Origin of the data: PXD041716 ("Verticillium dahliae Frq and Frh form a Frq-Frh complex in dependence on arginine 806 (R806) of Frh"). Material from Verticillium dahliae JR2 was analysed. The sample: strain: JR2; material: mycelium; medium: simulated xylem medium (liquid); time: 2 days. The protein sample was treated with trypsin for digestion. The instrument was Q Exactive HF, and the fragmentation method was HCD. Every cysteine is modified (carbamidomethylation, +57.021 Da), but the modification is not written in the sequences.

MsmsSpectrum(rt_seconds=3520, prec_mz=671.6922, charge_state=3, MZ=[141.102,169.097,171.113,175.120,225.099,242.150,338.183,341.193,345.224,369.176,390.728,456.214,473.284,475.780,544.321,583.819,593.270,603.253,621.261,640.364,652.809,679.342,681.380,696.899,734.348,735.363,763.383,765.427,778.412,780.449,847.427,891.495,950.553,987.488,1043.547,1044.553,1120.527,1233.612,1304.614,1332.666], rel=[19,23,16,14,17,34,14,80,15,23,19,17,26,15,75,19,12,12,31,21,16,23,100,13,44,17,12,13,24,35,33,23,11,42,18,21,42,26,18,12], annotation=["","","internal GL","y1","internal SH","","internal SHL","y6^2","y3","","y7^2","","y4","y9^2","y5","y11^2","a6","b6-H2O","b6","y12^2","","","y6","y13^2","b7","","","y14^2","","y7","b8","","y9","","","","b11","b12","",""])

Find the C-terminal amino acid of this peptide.
Arginine, written R.

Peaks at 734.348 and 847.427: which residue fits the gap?
Taking the difference yields 113.079, in agreement with leucine or isoleucine (L/I), residue mass 113.084.

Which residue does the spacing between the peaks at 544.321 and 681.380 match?
The gap equals 137.059 and corresponds to histidine (H), which has a residue mass of 137.059.

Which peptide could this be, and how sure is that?
[-17.0265]-QEGVSHLLSEGLVHAQGLR - firm

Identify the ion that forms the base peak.
m/z 681.380 represents y6, namely the last 6 residues (HAQGLR), charge 1+.